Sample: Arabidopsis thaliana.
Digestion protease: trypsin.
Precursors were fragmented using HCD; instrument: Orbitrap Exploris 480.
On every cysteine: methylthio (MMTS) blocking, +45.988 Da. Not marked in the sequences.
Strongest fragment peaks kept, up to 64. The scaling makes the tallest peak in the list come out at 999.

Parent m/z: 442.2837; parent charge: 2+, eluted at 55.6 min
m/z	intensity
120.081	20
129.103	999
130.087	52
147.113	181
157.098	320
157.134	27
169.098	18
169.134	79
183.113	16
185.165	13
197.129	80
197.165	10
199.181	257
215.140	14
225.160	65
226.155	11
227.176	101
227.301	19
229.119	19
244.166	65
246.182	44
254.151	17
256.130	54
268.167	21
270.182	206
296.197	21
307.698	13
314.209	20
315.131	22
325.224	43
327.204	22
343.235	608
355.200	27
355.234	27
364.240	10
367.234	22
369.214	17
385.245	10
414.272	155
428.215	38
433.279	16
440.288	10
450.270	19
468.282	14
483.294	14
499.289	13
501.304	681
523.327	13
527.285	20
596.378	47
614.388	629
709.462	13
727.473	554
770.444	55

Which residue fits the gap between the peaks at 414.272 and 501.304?
The spacing comes out at 87.032. That corresponds to serine (S), residue mass 87.032.

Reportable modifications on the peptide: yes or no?
No, none to report.

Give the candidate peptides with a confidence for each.
- GVLLSAPVK	near certain

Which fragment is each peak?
{"129.10": "a2", "130.09": "y1-NH3", "147.11": "y1", "157.10": "b2", "169.10": "int. AP", "169.13": "int. PV-CO", "197.13": "int. PV", "199.18": "int. LL-CO", "227.18": "int. LL", "246.18": "y2", "256.13": "int. SAP", "268.17": "int. APV", "270.18": "b3", "296.20": "int. LLS-H2O", "307.70": "y6 2+", "314.21": "int. LLS", "325.22": "y3-H2O", "343.24": "y3", "355.20": "int. SAPV", "355.23": "y7-H2O 2+", "364.24": "y7 2+", "369.21": "int. LSAP", "385.25": "int. LLSA", "414.27": "y4", "433.28": "precursor-H2O 2+", "483.29": "y5-H2O", "501.30": "y5", "523.33": "b6-H2O", "596.38": "y6-H2O", "614.39": "y6", "709.46": "y7-H2O", "727.47": "y7"}

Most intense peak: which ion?
m/z 129.103 corresponds to a2, i.e. the first 2 residues (GV), charge 1+, minus CO.

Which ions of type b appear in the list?
b2 and b3.